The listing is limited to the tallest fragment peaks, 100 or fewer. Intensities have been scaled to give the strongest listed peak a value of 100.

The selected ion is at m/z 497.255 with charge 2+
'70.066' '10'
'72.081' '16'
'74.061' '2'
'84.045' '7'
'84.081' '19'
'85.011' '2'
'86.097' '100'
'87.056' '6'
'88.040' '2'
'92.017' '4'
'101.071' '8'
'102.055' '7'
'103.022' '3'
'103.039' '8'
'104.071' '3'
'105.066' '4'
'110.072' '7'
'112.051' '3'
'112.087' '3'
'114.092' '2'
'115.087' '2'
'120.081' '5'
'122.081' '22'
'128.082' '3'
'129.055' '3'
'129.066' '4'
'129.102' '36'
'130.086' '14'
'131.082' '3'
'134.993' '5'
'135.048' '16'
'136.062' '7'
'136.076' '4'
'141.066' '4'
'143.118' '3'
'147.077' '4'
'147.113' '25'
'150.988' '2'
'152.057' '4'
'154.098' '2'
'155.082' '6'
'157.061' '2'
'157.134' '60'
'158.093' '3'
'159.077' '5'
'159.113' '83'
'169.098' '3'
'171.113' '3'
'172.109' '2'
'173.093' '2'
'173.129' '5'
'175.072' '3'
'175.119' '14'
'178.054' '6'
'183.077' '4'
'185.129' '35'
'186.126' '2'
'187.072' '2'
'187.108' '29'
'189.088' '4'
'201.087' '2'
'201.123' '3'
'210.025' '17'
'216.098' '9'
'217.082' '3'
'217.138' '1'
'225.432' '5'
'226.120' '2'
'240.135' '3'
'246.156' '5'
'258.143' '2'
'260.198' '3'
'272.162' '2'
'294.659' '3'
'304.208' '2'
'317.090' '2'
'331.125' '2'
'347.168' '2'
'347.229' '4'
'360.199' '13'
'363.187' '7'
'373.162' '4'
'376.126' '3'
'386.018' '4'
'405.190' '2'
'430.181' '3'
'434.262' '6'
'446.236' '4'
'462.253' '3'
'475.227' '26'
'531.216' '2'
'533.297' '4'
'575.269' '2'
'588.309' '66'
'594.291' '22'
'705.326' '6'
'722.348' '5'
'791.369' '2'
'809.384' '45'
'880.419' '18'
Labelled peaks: 86.097 is immonium L/I, 157.134 is a2+, 809.384 is y7+, 129.102 is y1-H2O+, 185.129 is b2+, 147.113 is y1+, 594.291 is y5+, 84.081 is immonium K-NH3, 880.419 is y8+, 130.086 is y1-NH3+, 101.071 is immonium Q, 84.045 is immonium Q-NH3, 434.262 is y4+, 705.326 is y6-NH3+, 722.348 is y6+, 347.229 is y3+, 260.198 is y2+, 376.126 is internal SQC(cam), 791.369 is y7-H2O+, 272.162 is b3+, 405.190 is y7++
Candidates, best first:
1. LASQC(cam)SSIK (99%)
Modified residues: carbamidomethylation on C5
Chemical formula: C40H72N12O15S
Monoisotopic mass: 992.4961 Da
Bond coverage: 8 of 8
Organism: Saccharomyces cerevisiae
Residues whose order the peaks leave open: none

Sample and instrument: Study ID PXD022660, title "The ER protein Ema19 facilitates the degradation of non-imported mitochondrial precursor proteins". The study's record names Chlamydomonas reinhardtii and Saccharomyces cerevisiae. Digestion protease: trypsin. Spectra were acquired on Q Exactive HF. Multiply charged fragments may be listed at their singly charged m/z, since the data were charge-deconvoluted.